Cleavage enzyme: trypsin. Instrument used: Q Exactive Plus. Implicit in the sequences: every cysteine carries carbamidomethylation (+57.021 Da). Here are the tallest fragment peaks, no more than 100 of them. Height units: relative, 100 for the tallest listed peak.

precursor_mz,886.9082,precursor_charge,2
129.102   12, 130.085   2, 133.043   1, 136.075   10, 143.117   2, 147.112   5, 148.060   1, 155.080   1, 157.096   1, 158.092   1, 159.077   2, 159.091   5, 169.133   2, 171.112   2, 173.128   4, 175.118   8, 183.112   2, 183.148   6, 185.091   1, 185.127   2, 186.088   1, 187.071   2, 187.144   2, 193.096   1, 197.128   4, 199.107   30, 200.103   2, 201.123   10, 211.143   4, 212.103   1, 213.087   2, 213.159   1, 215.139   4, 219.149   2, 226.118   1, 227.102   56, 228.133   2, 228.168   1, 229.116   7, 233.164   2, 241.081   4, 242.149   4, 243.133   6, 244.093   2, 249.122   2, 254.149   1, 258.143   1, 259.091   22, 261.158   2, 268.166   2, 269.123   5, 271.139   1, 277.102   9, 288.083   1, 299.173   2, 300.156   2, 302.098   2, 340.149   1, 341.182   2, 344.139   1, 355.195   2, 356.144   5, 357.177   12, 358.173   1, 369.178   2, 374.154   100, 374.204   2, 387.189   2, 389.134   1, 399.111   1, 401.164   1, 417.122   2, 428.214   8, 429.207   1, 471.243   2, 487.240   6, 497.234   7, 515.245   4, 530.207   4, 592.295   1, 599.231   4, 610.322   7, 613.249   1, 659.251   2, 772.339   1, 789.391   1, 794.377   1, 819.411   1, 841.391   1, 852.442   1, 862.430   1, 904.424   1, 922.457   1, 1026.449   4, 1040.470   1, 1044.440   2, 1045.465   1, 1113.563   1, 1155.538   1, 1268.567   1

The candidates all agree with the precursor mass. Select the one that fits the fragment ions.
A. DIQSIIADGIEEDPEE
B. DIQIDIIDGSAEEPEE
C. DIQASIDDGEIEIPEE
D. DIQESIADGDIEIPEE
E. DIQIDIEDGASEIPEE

C, which is DIQASIDDGEIEIPEE.

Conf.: 99%
Fragment assignments: 148.060 [y1+ +E], 277.102 [y2+ +E], 374.154 [y3+ +P], 487.240 [y4+ +I], 229.116 [b2+ +DI], 357.177 [b3+ +Q], 428.214 [b4+ +A], 515.245 [b5+ +S], 1044.440 [b10+], 259.091 [y2-H2O+], 356.144 [y3-H2O+], 340.149 [b3-NH3+], 497.234 [b5-H2O+], 610.322 [b6-H2O+], 1026.449 [b10-H2O+], 1268.567 [b12-H2O+], 201.123 [a2+], 159.077 [AS internal], 183.148 [IP-CO internal], 187.071 [GE internal], 199.107 [PE-CO internal], 200.103 [QA internal], 211.143 [IP internal], 215.139 [EI-CO internal], 227.102 [PE internal], 242.149 [IQ internal], 243.133 [EI internal], 288.083 [DDG internal], 300.156 [GEI internal], 302.098 [DGE internal], 387.189 [ASID internal], 401.164 [IDDG internal], 417.122 [DDGE internal]